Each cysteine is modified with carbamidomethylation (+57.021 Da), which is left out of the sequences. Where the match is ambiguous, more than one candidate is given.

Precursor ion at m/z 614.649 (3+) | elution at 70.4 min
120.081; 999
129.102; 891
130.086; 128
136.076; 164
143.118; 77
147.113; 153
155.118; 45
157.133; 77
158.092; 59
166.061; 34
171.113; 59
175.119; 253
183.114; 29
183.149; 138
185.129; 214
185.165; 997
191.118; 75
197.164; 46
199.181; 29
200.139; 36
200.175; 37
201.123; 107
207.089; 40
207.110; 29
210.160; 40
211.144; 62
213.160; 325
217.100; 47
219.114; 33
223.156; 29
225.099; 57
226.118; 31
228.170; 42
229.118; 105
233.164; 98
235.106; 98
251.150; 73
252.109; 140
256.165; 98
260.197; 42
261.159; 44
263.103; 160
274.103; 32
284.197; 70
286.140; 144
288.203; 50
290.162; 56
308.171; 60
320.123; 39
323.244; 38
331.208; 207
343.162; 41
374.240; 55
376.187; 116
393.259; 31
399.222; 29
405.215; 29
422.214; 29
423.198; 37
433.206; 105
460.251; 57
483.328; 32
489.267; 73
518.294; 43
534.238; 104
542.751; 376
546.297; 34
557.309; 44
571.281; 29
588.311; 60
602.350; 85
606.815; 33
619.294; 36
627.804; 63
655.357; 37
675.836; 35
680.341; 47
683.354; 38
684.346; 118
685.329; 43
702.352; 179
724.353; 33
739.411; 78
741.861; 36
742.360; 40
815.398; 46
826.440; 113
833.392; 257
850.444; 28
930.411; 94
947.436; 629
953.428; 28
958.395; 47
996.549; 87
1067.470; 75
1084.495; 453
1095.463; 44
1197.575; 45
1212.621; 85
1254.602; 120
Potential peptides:
* VLFDLGIHNMNQEGVR, 99%
PTMs: none | Molecular formula: C80H128N24O24S | Calculated monoisotopic mass: 1840.9254 Da | Explained intensity: 64% | Cleavages seen: 13 of 15 | Protein: Ribonuclease Y (rny, Q73R54) | Residues: 295-310 | Measured neutral mass: 1840.925 Da | Stretches of unproven order: V1-L2, G14-V15
Assignments: 175.119 is y1+; 331.208 is y3+; 460.251 is y4+; 588.311 is y5+; 702.352 is y6+; 833.392 is y7+; 947.436 is y8+; 1084.495 is y9+; 542.751 is y9++; 1197.575 is y10+; 1254.602 is y11+; 627.804 is y11++; 684.346 is y12++; 741.861 is y13++; 815.398 is y14++; 213.160 is b2+; 158.092 is y1-NH3+; 571.281 is y5-NH3+; 685.329 is y6-NH3+; 930.411 is y8-NH3+; 1067.470 is y9-NH3+; 534.238 is y9-NH3++; 675.836 is y12-NH3++; 185.165 is a2+; 143.118 is internal LG-CO; 171.113 is internal LG; 201.123 is internal DL-CO; 223.156 is internal IH-CO; 229.118 is internal DL; 233.164 is internal LF-CO; 235.106 is internal FD-CO; 251.150 is internal IH; 252.109 is internal HN; 261.159 is internal LF; 263.103 is internal FD; 284.197 is internal LGI; 286.140 is internal DLG; 308.171 is internal GIH; 376.187 is internal LFD; 399.222 is internal DLGI; 422.214 is internal GIHN; 433.206 is internal FDLG; 120.081 is imm(F); 742.360 is y13++ isotope
Likely interfering peptide: KVLAAFSEGLSHLDNLK, 3+, precursor 614.67. Ions: 147.113 is y1+; 228.170 is b2+; 260.197 is y2+; 374.240 is y3+; 483.328 is b5+; 489.267 is y4+; 602.350 is y5+; 739.411 is y6+; 826.440 is y7+; 996.549 is y9+; 1212.621 is y11+

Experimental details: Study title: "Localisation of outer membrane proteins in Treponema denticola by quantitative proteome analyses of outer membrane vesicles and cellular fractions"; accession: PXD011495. Sample source (organism): Treponema denticola ATCC 35405. The sample was digested using trypsin. For these measurements the instrument was Q Exactive.